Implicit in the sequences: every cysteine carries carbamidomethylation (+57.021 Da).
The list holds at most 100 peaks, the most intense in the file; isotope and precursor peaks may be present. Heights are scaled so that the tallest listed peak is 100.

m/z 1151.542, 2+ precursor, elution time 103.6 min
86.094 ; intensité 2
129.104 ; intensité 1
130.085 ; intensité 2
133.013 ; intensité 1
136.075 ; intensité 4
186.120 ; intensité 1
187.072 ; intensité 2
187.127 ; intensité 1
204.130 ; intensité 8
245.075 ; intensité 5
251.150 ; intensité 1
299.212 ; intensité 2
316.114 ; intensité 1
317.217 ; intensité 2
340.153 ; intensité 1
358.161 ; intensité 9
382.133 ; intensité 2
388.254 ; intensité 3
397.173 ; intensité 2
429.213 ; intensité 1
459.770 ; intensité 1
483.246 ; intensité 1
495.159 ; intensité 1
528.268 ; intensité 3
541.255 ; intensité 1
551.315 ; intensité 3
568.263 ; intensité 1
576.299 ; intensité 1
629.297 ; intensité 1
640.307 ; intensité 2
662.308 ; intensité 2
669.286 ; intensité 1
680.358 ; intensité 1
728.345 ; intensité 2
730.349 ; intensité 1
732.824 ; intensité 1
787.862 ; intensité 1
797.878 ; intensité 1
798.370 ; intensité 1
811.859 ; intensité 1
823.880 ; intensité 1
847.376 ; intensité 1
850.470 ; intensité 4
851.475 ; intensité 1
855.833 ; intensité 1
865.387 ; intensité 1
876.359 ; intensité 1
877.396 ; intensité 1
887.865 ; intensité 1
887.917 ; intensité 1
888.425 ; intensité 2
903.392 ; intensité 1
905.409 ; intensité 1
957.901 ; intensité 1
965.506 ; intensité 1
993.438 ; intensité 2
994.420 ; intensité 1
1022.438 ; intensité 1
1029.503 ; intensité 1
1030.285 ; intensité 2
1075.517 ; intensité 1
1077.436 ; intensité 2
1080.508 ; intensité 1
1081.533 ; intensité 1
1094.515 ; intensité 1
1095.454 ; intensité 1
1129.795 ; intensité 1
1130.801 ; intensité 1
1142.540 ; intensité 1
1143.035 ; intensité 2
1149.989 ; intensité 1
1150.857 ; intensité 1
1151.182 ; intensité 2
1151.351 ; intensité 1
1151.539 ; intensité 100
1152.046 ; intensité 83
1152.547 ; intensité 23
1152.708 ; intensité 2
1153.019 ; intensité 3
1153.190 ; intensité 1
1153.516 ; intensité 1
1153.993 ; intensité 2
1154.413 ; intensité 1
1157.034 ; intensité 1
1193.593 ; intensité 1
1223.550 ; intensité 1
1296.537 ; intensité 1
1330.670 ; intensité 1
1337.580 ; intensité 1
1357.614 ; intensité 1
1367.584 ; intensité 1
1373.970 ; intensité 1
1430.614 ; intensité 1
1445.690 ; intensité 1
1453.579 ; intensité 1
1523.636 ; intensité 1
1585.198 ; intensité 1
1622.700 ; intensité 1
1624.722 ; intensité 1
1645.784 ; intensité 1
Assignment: DELVAEAEDHIDDAVEYAIGK
Estimated confidence: confident
Formula: C99H152N24O39
Calculated monoisotopic mass: 2301.0649 Da
Backbone bonds with an ion: 17 of 20
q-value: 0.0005
Neutral mass: 2301.069 Da
Order taken from the database: D1-E2, V4-A5, G20-K21
Marked peaks: 86.094 imm(L/I) | 130.085 y1-NH3 | 136.075 imm(Y) | 187.072 internal DA | 204.130 y2 | 245.075 b2 | 251.150 internal HI | 316.114 internal AED | 317.217 y3 | 340.153 b3-H2O | 358.161 b3 | 382.133 internal EDH | 388.254 y4 | 528.268 b5 | 551.315 y5 | 669.286 b12++ | 680.358 y6 | 728.345 b7 | 787.862 y14++ | 811.859 b15++ | 850.470 y8 | 851.475 y8 M+1 | 887.917 y16++ | 888.425 y16++ M+1 | 957.901 b17++ | 965.506 y9 | 993.438 b18++ | 1029.503 y19++ | 1080.508 y10 | 1142.540 precursor-H2O++ | 1143.035 precursor-NH3++ | 1151.539 precursor++ | 1152.046 precursor++ M+1 | 1152.547 precursor++ M+2 | 1193.593 y11 | 1330.670 y12 | 1337.580 b12 | 1445.690 y13 | 1523.636 b14 | 1622.700 b15 | 1645.784 y15

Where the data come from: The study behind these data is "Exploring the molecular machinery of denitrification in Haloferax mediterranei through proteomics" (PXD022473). The sample was obtained from Haloferax mediterranei ATCC 33500. Experimental condition: strain: R-4 (ATCC 33500); material: membrane fraction (detergent micelles); genotype: wild type; treatment: anaerobic with 50 mM nitrate (denitrifying); time: 6 days anaerobic incubation; medium: 20% salt water with 0.5% yeast extract; extract: Triton X-100 solubilised membrane proteins; method: reversed-phase peptide LC, positive ESI QTOF, Auto MS/MS. Protease for the digest: trypsin. Fragmented by CID.